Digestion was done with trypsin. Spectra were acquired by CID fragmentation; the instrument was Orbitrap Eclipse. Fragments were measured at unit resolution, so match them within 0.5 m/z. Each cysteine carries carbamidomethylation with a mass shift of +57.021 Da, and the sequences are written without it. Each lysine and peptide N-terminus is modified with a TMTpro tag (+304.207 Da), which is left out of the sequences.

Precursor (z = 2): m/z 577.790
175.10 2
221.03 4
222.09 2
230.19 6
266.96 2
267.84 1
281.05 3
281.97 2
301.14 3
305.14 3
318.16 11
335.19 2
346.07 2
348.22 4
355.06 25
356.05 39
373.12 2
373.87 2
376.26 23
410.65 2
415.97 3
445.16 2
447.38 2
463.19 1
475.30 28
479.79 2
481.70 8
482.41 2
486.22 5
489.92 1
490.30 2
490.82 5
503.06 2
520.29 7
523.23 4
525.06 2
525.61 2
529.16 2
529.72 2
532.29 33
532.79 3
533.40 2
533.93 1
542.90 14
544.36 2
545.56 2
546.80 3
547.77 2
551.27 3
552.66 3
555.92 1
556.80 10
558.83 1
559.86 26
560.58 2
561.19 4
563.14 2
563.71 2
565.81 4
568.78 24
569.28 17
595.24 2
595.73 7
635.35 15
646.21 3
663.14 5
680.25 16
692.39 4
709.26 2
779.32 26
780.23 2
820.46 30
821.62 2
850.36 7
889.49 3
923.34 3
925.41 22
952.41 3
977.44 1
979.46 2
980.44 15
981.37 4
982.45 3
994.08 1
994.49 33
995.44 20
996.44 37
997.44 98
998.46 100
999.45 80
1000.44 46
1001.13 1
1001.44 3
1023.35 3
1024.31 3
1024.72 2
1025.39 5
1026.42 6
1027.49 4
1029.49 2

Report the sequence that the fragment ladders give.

Given a precursor m/z of 577.790 and a charge of 2+, the neutral mass equals 1153.565 Da.

Beginning at water plus a proton (19.018), read the y ions from the C-terminus:
y1 175.10: +156.08 = R
y2 335.19: +160.09 = C(+57.02)
y4 520.29: +185.10 = tentatively A + N, or G + Q, order unknown
y5 680.25: +159.96 = C(+57.02)
y6 779.32: +99.07 = V
Step from the last y ion to MH+: 375.25 = A with the terminal +304.21

b series, reading in from the N-terminus, initial value a proton (1.007):
b1 376.26: +375.25 = A with the terminal +304.21
b2 475.30: +99.04 = V
b3 635.35: +160.05 = C(+57.02)
b4 692.39: +57.04 = G
b5 820.46: +128.07 = Q
b6 980.44: +159.98 = C(+57.02)
The last b ion falls 156.12 short of MH+ minus water, which corresponds to R

Peptide matched to the spectrum: AVCGQCR, computed mass 1153.566 Da.

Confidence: very strong
Labelled peaks:
* 175.10 = y1
* 318.16 = y2-NH3
* 335.19 = y2
* 348.22 = a1
* 376.26 = b1
* 445.16 = y3-H2O
* 475.30 = b2
* 520.29 = y4
* 568.78 = parent-H2O++
* 635.35 = b3
* 680.25 = y5
* 692.39 = b4
* 779.32 = y6
* 780.23 = y6 isotope
* 820.46 = b5
* 821.62 = b5 isotope
* 980.44 = b6
* 981.37 = b6 isotope